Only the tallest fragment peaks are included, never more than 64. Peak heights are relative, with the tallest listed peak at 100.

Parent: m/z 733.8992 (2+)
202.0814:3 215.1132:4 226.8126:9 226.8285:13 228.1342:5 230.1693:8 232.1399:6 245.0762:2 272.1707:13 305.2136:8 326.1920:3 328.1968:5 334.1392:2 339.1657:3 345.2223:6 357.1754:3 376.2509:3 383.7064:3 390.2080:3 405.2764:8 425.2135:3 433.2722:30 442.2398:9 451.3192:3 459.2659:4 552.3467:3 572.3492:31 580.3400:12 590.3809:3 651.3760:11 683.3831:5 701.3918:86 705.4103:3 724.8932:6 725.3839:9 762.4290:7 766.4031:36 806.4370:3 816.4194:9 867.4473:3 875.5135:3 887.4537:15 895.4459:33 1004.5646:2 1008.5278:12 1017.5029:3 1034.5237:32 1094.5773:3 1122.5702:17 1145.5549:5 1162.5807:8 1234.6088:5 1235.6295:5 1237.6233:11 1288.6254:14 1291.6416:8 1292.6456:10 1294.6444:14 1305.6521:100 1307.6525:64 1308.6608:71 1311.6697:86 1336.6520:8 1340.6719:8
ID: [TMTpro]-QFADELNLGR
Confidence in the match: 99%
Elemental formula: C58[13C]7H104N16[15N]2O20
Monoisotopic mass: 1465.7850 Da
Mass error: -0.8 ppm
Backbone bonds with an ion: 8 of 9
Species: Bdellovibrio bacteriovorus
Observed mass: 1465.784 Da
Order not fixed by the main ion series: G9-R10
Peak labels: 215.1132: y2-17; 228.1342: internal-LN; 232.1399: y2; 245.0762: internal-DE; 305.2136: tag ion; 328.1968: y3-17; 334.1392: internal-FAD; 339.1657: internal-ELN-18; 345.2223: y3; 357.1754: internal-ELN; 405.2764: a1; 433.2722: b1; 442.2398: y4-17; 459.2659: y4; 552.3467: a2; 572.3492: y5; 580.3400: b2; 651.3760: b3; 683.3831: y6-18; 701.3918: y6; 724.8932: precursor-18^2; 725.3839: precursor-17^2; 766.4031: b4; 816.4194: y7; 867.4473: a5; 887.4537: y8; 895.4459: b5; 1008.5278: b6; 1017.5029: y9-17; 1034.5237: y9; 1094.5773: a7; 1122.5702: b7

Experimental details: The sample was prepared from Bdellovibrio bacteriovorus HD100. Sample conditions: strain: HD100 and K-12 MG1655; material: cell pellet; genotype: wild type; medium: Ca/HEPES buffer. Proteins were proteolysed with trypsin. Analysis was carried out on Orbitrap Fusion Lumos.